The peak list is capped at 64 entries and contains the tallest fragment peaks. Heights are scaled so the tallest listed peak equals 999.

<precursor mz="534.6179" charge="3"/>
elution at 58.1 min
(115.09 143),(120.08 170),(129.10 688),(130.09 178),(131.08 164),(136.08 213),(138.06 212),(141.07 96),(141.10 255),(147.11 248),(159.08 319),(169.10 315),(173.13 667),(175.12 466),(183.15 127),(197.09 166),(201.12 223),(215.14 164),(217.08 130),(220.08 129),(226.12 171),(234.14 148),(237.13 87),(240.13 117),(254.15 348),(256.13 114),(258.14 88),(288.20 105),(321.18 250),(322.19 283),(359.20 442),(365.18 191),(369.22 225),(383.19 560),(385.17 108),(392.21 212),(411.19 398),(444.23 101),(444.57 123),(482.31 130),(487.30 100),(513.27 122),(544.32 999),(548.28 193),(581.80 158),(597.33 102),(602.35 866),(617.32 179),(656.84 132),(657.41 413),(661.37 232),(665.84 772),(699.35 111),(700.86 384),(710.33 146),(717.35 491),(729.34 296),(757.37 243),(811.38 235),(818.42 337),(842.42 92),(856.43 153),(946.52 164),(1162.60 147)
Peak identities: y1-18 at 129.10 | y1-17 at 130.09 | a2 at 131.08 | b2-18 at 141.07 | y1 at 147.11 | b2 at 159.08 | y2 at 234.14 | b3-18 at 254.15 | int PAS at 256.13 | y3 at 321.18 | int PASE at 385.17 | y4 at 392.21 | y13(3+) at 444.23 | y13(3+) iso1 at 444.57 | int PASEK at 513.27 | y11(2+) at 581.80 | y6 at 602.35 | y12(2+) at 617.32 | y13-18(2+) at 656.84 | y13(2+) at 665.84 | y8 at 818.42 | y9 at 946.52 | y11 at 1162.60
Interpretation: ASLPASEKTDPLASSK, almost certain, 99%
PTMs: none | Calculated mass: 1600.8308 Da | Precursor mass error: +0.7 ppm | Cleavages seen: 11 of 15 | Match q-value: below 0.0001 | Protein match: G protein-regulated inducer of neurite outgrowth 1 (Gprin1, Q3UNH4) | Location: 467-482 | Neutral mass: 1600.832 Da

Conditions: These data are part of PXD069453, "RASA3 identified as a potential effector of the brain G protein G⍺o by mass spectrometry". The sample is from Mus musculus. Recorded for this sample: material: whole brain lysate immunoprecipitate; treatment: anti-Gαo IP, GTPγS; dose: 100 µM nucleotide; extract: gel plug in-gel tryptic digest. Peptides were produced with trypsin as the protease. Instrument: Q Exactive Plus.